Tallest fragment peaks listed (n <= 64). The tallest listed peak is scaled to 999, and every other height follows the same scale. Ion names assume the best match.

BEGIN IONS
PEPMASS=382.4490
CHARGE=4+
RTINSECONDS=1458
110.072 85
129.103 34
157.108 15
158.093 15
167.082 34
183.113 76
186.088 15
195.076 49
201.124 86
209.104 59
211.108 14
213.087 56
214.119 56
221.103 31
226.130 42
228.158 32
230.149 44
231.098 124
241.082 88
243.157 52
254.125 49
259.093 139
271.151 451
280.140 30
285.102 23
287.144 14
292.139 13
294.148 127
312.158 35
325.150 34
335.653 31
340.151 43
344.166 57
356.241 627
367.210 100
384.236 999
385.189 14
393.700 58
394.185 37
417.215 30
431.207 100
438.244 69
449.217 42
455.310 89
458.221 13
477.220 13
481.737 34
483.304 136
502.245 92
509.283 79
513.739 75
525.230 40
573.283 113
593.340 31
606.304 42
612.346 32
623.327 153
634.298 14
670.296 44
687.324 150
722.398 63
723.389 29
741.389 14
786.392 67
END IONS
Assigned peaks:
294.148 y2 +M(+15.99)K
431.207 y3 +H
502.245 y4 +A
573.283 y5 +A
287.144 y5++
687.324 y6 +N
344.166 y6++
786.392 y7 +V
393.700 y7++
458.221 y8++ +E
271.151 b2 +RN
384.236 b3 +L
483.304 b4 +V
612.346 b5 +E
741.389 b6 +E
129.103 y1-H2O
230.149 y2-CH4SO
438.244 y4-CH4SO
509.283 y5-CH4SO
623.327 y6-CH4SO
670.296 y6-NH3
335.653 y6-NH3++
722.398 y7-CH4SO
385.189 y7-NH3++
449.217 y8-H2O++
513.739 y9-H2O++
254.125 b2-NH3
367.210 b3-NH3
243.157 a2
356.241 a3
455.310 a4
158.093 int. NA-CO
186.088 int. NA
209.104 int. AH
214.119 int. VN
231.098 int. EE-CO
241.082 int. EE-H2O
259.093 int. EE
280.140 int. AAH
285.102 int. HM(+15.99)
394.185 int. NAAH
110.072 imm H
Assignment: RNLVEEVNAAHM(+15.99)K
Confidence: 99%
Close rivals: none
Chemical formula: C63H107N21O21S
Calculated mass: 1525.7671 Da
Mass error: -0.1 ppm
Backbone bonds with an ion: 10 of 12
Protein match: P2X purinoceptor 1 (P2RX1, P51575)
Residues: 203-215
Taxon: Homo sapiens
Residues whose order the peaks leave open: R1-N2, M12-K13

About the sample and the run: The sample analysed here came from Homo sapiens. Proteins were subjected to digestion with trypsin. Fragmentation type: HCD.